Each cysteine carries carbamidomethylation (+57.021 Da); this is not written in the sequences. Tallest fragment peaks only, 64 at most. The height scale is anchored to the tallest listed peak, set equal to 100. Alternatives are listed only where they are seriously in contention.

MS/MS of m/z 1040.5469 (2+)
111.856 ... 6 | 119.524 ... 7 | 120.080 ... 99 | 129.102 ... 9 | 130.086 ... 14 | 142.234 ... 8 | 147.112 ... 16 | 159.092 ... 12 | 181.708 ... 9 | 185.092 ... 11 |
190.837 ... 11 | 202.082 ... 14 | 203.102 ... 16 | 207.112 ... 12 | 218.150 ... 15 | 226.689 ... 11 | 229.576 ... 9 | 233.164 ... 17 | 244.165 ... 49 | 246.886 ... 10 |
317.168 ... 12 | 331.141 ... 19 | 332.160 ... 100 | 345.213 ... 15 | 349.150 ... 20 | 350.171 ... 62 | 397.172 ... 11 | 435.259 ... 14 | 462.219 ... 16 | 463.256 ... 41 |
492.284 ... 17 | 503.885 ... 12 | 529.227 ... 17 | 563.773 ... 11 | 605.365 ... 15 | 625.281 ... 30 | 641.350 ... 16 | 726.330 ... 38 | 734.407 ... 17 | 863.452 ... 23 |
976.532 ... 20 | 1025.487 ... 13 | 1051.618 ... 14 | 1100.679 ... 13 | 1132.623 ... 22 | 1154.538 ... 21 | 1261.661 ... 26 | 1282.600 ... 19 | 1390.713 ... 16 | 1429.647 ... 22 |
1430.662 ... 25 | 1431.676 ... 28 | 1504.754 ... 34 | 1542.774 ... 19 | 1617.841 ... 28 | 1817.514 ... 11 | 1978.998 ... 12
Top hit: TTFIINEEGVIEEIFTPK
Reliability: 99%
Elemental formula: C96H150N20O31
Monoisotopic mass: 2079.0776 Da
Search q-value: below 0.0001
Neutral mass: 2079.079 Da
Residues whose order the peaks leave open: G9-V10
Matched peaks: y1 147.112, y2 244.165, y3 345.213, y4 492.284, y5 605.365, y6 734.407, y7 863.452, y8 976.532, y10 1132.623, y11 1261.661, y12 1390.713, y13 1504.754, y14 1617.841, b2 203.102, b3 350.171, b4 463.256, y1-H2O 129.102, y1-NH3 130.086, b2-H2O 185.092, b3-H2O 332.160, a4 435.259, F immonium 120.080
Likely co-fragmented peptide: NSFSTLFQEWLTYDEAK [z=2] - b2 202.082, y2 218.150, b3 349.150, y4 462.219, y5 625.281, y6 726.330, y8 1025.487, y9 1154.538, y10 1282.600

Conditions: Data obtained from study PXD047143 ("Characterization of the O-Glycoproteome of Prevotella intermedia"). The sample derives from Prevotella intermedia ATCC 25611 = DSM 20706. Sample conditions: strain: ATCC 25611. The peptides come from proteins digested with trypsin. Acquisition was done on Orbitrap Fusion Lumos.